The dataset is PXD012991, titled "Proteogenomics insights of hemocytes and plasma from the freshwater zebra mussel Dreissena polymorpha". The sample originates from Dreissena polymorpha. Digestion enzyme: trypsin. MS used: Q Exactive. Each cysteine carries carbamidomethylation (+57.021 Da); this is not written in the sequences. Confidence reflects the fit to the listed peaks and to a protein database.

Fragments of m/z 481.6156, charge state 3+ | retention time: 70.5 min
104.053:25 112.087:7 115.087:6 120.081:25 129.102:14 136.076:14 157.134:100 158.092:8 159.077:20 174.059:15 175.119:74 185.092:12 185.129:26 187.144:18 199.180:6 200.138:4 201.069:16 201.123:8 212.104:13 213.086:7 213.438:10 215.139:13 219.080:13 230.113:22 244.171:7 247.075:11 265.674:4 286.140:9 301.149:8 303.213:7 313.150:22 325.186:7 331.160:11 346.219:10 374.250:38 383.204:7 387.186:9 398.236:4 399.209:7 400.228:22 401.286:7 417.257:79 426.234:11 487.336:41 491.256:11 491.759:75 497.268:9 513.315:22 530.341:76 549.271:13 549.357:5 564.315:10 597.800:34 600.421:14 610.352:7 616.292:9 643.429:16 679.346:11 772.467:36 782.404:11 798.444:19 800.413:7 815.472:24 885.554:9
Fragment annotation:
immonium R-NH3 112.087
a_2 157.134
y_1-NH3 158.092
TG internal 159.077
y_1 175.119
b_2 185.129
IT-CO internal 187.144
TGA-H2O internal 212.104
IT internal 215.139
TGA internal 230.113
y_4^2 265.674
LGD internal 286.140
b_4-H2O 325.186
TGAT internal 331.160
y_2 346.219
TLGD internal 387.186
y_3-NH3 400.228
y_3 417.257
b_6-H2O 497.268
y_4-NH3 513.315
y_4 530.341
b_7-H2O 610.352
y_5 643.429
b_9-H2O 782.404
y_7-NH3 798.444
b_9 800.413
y_7 815.472
Interpretation: AITGATLGDIIAK(+43.01)R [90%]
Formula: C62H111N19O20
Calculated mass: 1441.8253 Da
Mass error: -0.2 ppm
Matched intensity: 53%
Bonds covered: 7 of 13
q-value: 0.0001
Protein: Large ribosomal subunit protein eL24 (DPMN_055315, A0A9D4CQJ4)
Organism: Dreissena polymorpha
Neutral mass: 1441.825 Da
Residues the ladder does not order: A1-I2, T3-L7, G8-D9